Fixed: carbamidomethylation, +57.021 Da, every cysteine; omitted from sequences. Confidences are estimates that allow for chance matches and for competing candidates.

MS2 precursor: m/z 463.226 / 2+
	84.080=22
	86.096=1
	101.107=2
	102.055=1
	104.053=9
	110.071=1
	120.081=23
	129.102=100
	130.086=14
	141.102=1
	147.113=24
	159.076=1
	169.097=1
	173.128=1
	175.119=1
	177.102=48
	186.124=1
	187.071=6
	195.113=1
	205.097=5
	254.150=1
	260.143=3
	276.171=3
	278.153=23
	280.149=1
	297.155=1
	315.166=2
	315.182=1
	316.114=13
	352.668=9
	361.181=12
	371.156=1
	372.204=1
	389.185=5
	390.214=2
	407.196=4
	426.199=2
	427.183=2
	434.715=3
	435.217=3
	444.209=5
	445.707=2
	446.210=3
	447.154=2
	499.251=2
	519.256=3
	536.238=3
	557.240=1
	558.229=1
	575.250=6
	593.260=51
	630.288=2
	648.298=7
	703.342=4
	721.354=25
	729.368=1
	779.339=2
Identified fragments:
84.080,immonium K-NH3
101.107,immonium K
102.055,immonium E
104.053,immonium M
120.081,immonium F
129.102,y1-H2O
130.086,y1-NH3
147.113,y1
159.076,internal-GE-CO
177.102,a2
186.124,internal-KG
187.071,internal-GE
205.097,b2
260.143,y2-H2O
276.171,internal-FK
278.153,y2
297.155,internal-KGE-H2O
315.166,internal-KGE
315.182,b3-H2O
316.114,internal-GEE
352.668,y6-NH3²⁺
361.181,y6²⁺
372.204,b4-H2O
389.185,y3-H2O
390.214,b4
407.196,y3
426.199,y7-NH3²⁺
434.715,y7²⁺
435.217,y7²⁺ isotope
444.209,internal-KGEE
447.154,internal-GEEM
519.256,b5
536.238,y4
575.250,y5-H2O
593.260,y5
630.288,b6-H2O
648.298,b6
703.342,y6-H2O
721.354,y6
779.339,b7
Proposed peptide: GFKGEEMK
Probability correct: 0.99
Modifications: none; Elemental formula: C40H64N10O13S; Theoretical neutral mass: 924.4375 Da; Intensity explained: 95%; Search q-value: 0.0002; Precursor neutral mass: 924.437 Da; Termini: one end was not made by the enzyme

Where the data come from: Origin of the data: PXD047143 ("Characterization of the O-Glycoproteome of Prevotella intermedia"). The sample was taken from Prevotella intermedia ATCC 25611 = DSM 20706. Sample details: strain: ATCC 25611. The sample was digested using trypsin. Analysis was carried out on Orbitrap Fusion Lumos.